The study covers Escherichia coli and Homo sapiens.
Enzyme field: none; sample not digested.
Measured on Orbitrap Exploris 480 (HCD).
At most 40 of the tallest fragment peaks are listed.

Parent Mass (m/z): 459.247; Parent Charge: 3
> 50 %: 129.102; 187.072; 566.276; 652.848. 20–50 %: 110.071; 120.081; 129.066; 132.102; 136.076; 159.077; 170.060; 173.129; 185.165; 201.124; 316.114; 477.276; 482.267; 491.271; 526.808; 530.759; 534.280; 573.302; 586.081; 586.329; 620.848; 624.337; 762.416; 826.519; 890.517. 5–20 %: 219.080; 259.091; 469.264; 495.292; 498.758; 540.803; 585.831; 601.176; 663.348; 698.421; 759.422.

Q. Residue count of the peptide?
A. 12 residues long.

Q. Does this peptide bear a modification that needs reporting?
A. Yes, the peptide is modified: oxidation on M9.

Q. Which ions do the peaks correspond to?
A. 132.102 -> y1 +L, 663.348 -> y5, 762.416 -> y6 +V, 890.517 -> y7 +K, 495.292 -> y8²⁺ +V, 624.337 -> y10²⁺ +EE, 652.848 -> y11²⁺ +G, 129.066 -> b2 +AG, 566.276 -> b10²⁺, 698.421 -> y6-CH4SO, 826.519 -> y7-CH4SO, 620.848 -> y11-CH4SO²⁺, 316.114 -> int(GEE)

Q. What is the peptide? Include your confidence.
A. AGEEVKVRM[Oxidation]DLL
ID confidence: 99%

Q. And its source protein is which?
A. Protein-glutamine gamma-glutamyltransferase 2 (TGM2, P21980, Homo sapiens), residues 644 to 655.

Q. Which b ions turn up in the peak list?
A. b2 and b10.

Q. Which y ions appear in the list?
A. y1, y5, y6, y7, y8, y10 and y11.